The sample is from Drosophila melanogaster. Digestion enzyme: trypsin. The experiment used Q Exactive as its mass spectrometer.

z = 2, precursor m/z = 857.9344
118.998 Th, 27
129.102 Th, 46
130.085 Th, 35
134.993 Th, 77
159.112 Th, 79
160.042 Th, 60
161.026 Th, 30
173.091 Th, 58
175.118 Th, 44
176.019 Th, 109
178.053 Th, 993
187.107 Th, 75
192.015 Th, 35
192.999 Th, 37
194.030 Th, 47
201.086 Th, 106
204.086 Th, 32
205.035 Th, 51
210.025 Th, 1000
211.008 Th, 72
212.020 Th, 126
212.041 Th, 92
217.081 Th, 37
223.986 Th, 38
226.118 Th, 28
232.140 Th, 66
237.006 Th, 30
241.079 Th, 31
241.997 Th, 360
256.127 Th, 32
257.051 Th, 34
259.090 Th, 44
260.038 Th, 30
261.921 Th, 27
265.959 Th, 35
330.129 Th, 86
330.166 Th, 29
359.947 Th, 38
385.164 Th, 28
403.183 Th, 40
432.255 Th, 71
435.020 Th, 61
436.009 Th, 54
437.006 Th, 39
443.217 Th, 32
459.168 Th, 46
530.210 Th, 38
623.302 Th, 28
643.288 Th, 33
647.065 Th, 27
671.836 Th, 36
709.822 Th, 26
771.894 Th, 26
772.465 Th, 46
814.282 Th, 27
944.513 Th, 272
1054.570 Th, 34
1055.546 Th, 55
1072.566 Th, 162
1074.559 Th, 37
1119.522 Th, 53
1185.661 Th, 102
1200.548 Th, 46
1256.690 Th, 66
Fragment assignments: 173.091 = a2 | 175.118 = y1 | 201.086 = b2 | 232.140 = y2 | 330.129 = b3 | 432.255 = y4 | 459.168 = b4 | 530.210 = b5 | 643.288 = b6 | 772.465 = y7 | 944.513 = y9 | 1054.570 = y10-18 | 1055.546 = y10-17 | 1072.566 = y10 | 1185.661 = y11 | 1256.690 = y12
Possible sequences: {"AEEEALQGDNILTVGR": "near certain"}
Monoisotopic mass: 1713.8533 Da; Error: +0.5 ppm; Intensity explained: 23%; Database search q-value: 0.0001; Source protein: Phosphatidylinositol 5-phosphate 4-kinase, isoform A (PIP4K, Q8SXX1); Observed mass: 1713.854 Da; Residues whose order the peaks leave open: A1-E2, G8-D9, N10-L12, T13-V14